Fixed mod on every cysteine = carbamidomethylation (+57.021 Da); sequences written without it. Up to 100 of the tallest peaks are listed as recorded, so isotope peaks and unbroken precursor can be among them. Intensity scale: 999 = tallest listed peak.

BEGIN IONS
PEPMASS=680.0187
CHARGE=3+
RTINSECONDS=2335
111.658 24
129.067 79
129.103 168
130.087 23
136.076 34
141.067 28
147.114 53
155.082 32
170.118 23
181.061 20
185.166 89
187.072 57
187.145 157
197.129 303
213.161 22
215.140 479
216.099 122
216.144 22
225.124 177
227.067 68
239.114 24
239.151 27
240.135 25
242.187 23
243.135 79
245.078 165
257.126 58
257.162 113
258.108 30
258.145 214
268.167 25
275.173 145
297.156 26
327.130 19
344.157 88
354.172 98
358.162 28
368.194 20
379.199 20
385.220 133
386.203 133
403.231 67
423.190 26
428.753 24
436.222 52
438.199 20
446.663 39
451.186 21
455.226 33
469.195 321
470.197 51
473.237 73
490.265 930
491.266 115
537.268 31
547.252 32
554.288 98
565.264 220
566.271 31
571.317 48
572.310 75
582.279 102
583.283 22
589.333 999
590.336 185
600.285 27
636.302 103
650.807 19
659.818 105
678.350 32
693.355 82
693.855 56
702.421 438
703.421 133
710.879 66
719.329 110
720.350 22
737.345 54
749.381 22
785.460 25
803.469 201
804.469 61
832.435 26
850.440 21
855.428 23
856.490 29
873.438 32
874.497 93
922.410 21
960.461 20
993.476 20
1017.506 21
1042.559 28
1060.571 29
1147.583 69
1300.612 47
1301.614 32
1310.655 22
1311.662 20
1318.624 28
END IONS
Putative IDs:
1. ELEDLKYSGEATLVSQQK (secure)
Elemental formula: C88H144N22O33
Theoretical neutral mass: 2037.0266 Da
Error: +3.8 ppm
Backbone bonds with an ion: 13 of 17
Neutral mass: 2037.034 Da
Assigned peaks: y5 at 589.333; y4 at 490.265; a2 at 215.140; y6 at 702.421; b4-H2O at 469.195; y2-NH3 at 258.145; y7 at 803.469; y5 13C at 590.336; b2-H2O at 225.124; y1-H2O at 129.103; internal ED at 245.078; y2 at 275.173; y3-H2O at 385.220; y6 13C at 703.421; y3-NH3 at 386.203; internal SQ at 216.099; y4 13C at 491.266; y2-H2O at 257.162; b12-H2O²⁺ at 659.818; b5-H2O at 582.279; b3-H2O at 354.172; y8 at 874.497; internal LV-CO at 185.166; internal SQQ at 344.157; b2 at 243.135; y5-NH3 at 572.310; y4-NH3 at 473.237; y11 at 1147.583; internal ED-H2O at 227.067; y3 at 403.231; y13-H2O²⁺ at 710.879; y7 13C at 804.469; internal QQ at 257.126; internal GE at 187.072; y1 at 147.114; internal KYSG at 436.222; b4-H2O 13C at 470.197; y5-H2O at 571.317; immonium Y at 136.076; b7-H2O at 873.438; internal GEA at 258.108; y10 at 1060.571; y8-H2O at 856.490; b12-H2O at 1318.624; y10-H2O at 1042.559; internal LED at 358.162; b5 at 600.285; y7-H2O at 785.460; y8-H2O²⁺ at 428.753; y1-NH3 at 130.087; internal LK at 242.187; b5-H2O 13C at 583.283; a2 13C at 216.144; y12 at 1310.655; internal LV at 213.161; b9-H2O at 1017.506; internal KYS at 379.199; b8-H2O at 960.461; y12 13C at 1311.662

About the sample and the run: The specimen is from Homo sapiens. The enzyme used for digestion was trypsin. Peptides were fragmented with HCD.